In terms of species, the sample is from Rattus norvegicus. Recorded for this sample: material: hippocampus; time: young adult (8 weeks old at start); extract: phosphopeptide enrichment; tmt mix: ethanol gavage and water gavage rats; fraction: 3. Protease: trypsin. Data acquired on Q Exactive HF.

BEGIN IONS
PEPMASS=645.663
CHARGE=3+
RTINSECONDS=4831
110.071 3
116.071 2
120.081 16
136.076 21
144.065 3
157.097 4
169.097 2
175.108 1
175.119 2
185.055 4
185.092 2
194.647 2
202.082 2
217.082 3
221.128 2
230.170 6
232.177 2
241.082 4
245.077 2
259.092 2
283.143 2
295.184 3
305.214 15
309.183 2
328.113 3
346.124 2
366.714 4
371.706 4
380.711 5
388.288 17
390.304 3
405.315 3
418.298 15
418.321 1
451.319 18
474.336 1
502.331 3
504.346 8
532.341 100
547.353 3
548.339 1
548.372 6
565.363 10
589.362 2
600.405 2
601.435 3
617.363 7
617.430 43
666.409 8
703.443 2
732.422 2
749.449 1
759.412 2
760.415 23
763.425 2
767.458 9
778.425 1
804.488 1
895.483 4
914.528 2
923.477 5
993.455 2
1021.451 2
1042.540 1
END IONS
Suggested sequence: (+42.01)-TDS(+79.97)K(+304.21)YFTTNK(+304.21) (90%); or (+42.01)-TDSK(+304.21)Y(+79.97)FTTNK(+304.21) (5%)
The peaks do not settle the modification site.
Mods: acetylation on the N-terminus, phosphorylation on S3, a TMTpro tag on K4 and a TMTpro tag on K10
Formula: C71[13C]14H134N15[15N]4O29P
Monoisotopic mass: 1933.9684 Da
Protein's organism: Rattus norvegicus
Order taken from the database: S3-Y5
Peaks accounted for (best match): 451.32 (y1 +K(+304.21)) | 565.36 (y2 +N) | 666.41 (y3 +T) | 767.46 (y4 +T) | 914.53 (y5 +F) | 144.07 (b1 +(+42.01)-T) | 259.09 (b2 +D) | 1021.45 (b5 +S(+79.97)K(+304.21)Y) | 547.35 (y2-H2O) | 548.34 (y2-NH3) | 749.45 (y4-H2O) | 241.08 (b2-H2O) | 328.11 (b3-H3PO4) | 760.42 (b4-H3PO4) | 380.71 (b4-H3PO4(2+)) | 923.48 (b5-H3PO4) | 116.07 (a1) | 993.46 (a5) | 120.08 (immonium F) | 136.08 (immonium Y) | 305.21 (cleaved tag)